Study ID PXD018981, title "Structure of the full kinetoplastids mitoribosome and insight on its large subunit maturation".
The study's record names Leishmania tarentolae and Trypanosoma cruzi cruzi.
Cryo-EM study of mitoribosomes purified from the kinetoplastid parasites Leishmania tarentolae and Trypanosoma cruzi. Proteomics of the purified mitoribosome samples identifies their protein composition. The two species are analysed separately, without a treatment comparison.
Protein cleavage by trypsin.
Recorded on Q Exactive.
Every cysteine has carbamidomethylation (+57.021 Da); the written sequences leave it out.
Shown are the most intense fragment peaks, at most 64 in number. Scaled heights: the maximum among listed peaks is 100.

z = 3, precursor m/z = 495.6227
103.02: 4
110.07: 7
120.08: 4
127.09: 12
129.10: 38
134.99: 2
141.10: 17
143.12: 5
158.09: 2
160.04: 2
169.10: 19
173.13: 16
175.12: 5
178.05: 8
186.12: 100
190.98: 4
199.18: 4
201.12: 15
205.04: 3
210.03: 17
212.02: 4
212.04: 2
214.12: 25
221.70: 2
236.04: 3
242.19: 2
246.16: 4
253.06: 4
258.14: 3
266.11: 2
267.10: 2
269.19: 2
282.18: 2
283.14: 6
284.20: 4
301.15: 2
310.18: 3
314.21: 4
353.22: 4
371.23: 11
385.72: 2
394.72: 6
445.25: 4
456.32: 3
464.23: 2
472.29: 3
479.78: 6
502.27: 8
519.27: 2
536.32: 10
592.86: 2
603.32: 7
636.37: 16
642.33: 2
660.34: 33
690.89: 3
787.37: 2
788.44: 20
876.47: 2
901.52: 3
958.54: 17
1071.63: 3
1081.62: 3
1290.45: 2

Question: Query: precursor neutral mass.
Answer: It is 1483.846 Da, since (m/z − 1.00728) × 3 gives that value.

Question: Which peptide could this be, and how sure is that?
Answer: NVSLIGIKGTGGGVGR [secure]

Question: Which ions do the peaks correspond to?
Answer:
| m/z | ion |
|---|---|
| 158.09 | y(1)-NH3 |
| 173.13 | SL-CO internal |
| 175.12 | y(1) |
| 186.12 | a(2) |
| 201.12 | SL internal |
| 214.12 | b(2) |
| 242.19 | IK internal |
| 283.14 | b(3)-H2O |
| 284.20 | LIG internal |
| 301.15 | b(3) |
| 314.21 | SLI internal |
| 371.23 | SLIG internal |
| 385.72 | y(9)-H2O^2+ |
| 394.72 | y(9)^2+ |
| 445.25 | y(5) |
| 479.78 | y(11)^2+ |
| 502.27 | y(6) |
| 536.32 | y(12)^2+ |
| 592.86 | y(13)^2+ |
| 603.32 | y(7) |
| 636.37 | y(14)^2+ |
| 642.33 | y(8)-H2O |
| 660.34 | y(8) |
| 788.44 | y(9) |
| 901.52 | y(10) |
| 958.54 | y(11) |
| 1071.63 | y(12) |

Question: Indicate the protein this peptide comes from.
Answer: Dihydrolipoamide acetyltransferase component of pyruvate dehydrogenase complex (LtaPh_3627200, A0A640KUM4, Leishmania tarentolae), residues 162 to 177.

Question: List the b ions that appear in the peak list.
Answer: b2 and b3.

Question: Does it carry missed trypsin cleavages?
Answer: Cleavage was missed after K8, for a total of 1.

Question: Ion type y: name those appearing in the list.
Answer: y1, y5, y6, y7, y8, y9, y10, y11, y12, y13 and y14.